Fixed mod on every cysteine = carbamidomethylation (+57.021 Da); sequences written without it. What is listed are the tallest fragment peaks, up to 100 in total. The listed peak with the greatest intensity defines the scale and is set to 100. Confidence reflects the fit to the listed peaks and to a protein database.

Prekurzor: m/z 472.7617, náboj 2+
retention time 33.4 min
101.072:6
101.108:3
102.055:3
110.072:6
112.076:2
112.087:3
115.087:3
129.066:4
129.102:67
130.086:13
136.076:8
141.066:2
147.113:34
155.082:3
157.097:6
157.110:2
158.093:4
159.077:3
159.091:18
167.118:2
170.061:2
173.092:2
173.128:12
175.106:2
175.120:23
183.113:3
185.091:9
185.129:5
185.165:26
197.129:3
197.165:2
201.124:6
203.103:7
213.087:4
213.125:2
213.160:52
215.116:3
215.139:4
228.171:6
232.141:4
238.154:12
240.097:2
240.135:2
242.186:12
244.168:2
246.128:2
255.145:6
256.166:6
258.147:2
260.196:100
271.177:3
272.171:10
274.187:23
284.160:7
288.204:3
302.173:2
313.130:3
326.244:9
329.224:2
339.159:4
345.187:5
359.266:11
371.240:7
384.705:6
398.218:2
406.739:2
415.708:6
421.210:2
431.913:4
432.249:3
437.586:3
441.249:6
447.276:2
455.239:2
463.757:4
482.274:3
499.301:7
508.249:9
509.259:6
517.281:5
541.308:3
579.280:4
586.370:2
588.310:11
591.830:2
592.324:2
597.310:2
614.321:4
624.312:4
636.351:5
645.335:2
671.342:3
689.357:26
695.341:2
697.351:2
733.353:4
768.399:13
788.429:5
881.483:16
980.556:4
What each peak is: 175.120 is y1 | 274.187 is y2 | 517.281 is y4 | 588.310 is y5 | 689.357 is y6 | 345.187 is y6(2+) | 788.429 is y7 | 256.166 is b2 | 671.342 is b6 | 157.110 is y1-H2O | 158.093 is y1-NH3 | 238.154 is b2-H2O | 129.102 is a1 | 228.171 is a2 | 329.224 is a3 | 463.757 is parent-H2O(2+) | 101.072 is immonium Q | 112.087 is immonium R-NH3
Best candidate: K[Formyl]VTAQDVR
Confidence: more likely than not, 70%
Runners-up: [Formyl]-KVTAQDVR, less likely, 15%
The peaks do not settle the modification site.
Source protein: Moesin (Msn, P26041) | Protein positions: 64-71 | Taxon: Mus musculus | Observed mass: 943.509 Da

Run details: The sample was taken from Mus musculus. Experimental condition: genotype: wild type; material: lung; extract: integral membrane fraction (carbonate-extracted); time: adult. Digestion protease: trypsin.